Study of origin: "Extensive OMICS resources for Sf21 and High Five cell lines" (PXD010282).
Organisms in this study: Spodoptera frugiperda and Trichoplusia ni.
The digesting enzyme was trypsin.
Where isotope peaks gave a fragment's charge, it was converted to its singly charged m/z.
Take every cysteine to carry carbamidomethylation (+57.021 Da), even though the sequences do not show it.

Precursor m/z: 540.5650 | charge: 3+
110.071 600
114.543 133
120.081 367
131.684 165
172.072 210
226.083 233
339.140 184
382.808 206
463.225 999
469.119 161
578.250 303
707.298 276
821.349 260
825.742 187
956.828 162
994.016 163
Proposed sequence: SNHFQNANEDSSNR (probable)
Mods: none; Chemical formula: C63H94N24O27; Precursor mass error: +0.7 ppm; Share of listed intensity explained: 65%; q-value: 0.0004; Order not shown by the fragments: S1-H3, F4-A7, S11-R14
Peak labels: 110.071 imm(H), 120.081 imm(F), 339.140 b3, 463.225 y4, 578.250 y5, 707.298 y6, 821.349 y7